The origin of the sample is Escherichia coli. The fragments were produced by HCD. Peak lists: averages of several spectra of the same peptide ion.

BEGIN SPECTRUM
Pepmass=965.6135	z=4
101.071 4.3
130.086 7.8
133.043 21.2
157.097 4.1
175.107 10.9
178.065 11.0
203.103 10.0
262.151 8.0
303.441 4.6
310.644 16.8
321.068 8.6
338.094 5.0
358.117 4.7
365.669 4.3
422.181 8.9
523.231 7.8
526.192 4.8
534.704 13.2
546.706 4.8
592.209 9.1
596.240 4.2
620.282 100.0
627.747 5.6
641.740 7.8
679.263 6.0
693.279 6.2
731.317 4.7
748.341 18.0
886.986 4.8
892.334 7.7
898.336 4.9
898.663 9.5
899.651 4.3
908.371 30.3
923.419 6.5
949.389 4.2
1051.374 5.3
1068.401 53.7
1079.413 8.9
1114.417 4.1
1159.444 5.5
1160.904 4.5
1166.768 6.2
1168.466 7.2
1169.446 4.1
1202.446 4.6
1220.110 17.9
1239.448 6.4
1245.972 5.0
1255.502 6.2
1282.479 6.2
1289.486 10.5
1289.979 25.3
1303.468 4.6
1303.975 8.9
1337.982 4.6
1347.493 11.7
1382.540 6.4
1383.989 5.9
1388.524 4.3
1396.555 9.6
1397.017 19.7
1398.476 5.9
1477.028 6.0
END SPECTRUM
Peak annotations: y2 +SR = 262.151 | y3 +C[Carbamidomethyl] = 422.181 | y4 +T = 523.231 | y5 +P = 620.282 | y5(2+) = 310.644 | y6 +Q = 748.341 | y7 +C[Carbamidomethyl] = 908.371 | y8 +C[Carbamidomethyl] = 1068.401 | y8(2+) = 534.704 | y10(2+) +SV = 627.747 | y18(2+) = 1202.446 | y19(2+) +S = 1245.972 | y20(2+) +S = 1289.486 | b2 +TT = 203.103 | b5 +C[Carbamidomethyl]C[Carbamidomethyl]R = 679.263 | b9(2+) = 592.209 | b10 +V = 1282.479 | b10(2+) = 641.740 | b17(2+) = 1079.413 | b19(2+) +C[Carbamidomethyl]C[Carbamidomethyl] = 1239.448 | b20(2+) +Q = 1303.468 | b21(3+) +S = 898.336 | y6-NH3 = 731.317 | y6-H2O(2+) = 365.669 | y8-NH3 = 1051.374 | y8-NH3(2+) = 526.192 | b21-H2O(2+) = 1337.982 | a2 = 175.107 | internal C[Carbamidomethyl]C[Carbamidomethyl] = 321.068 | imm(Q) = 101.071 | imm(C(cam)) = 133.043 | b21(3+) iso1 = 898.663 | y20(2+) iso1 = 1289.979 | b20(2+) iso1 = 1303.975
Best match: TTC[Carbamidomethyl]C[Carbamidomethyl]RPSC[Carbamidomethyl]C[Carbamidomethyl]VSSC[Carbamidomethyl]C[Carbamidomethyl]RPQC[Carbamidomethyl]C[Carbamidomethyl]QSVC[Carbamidomethyl]C[Carbamidomethyl]QPTC[Carbamidomethyl]SR
Assignment confidence: 99%
Also possible: none found
PTMs: carbamidomethylation on C3, carbamidomethylation on C4, carbamidomethylation on C8, carbamidomethylation on C9, carbamidomethylation on C13, carbamidomethylation on C14, carbamidomethylation on C18, carbamidomethylation on C19, carbamidomethylation on C23, carbamidomethylation on C24 and carbamidomethylation on C28; Elemental formula: C140H235N53O53S11; Intensity explained: 69%; Order not shown by the fragments: C3-R5, P6-C9, C13-Q17, S29-R30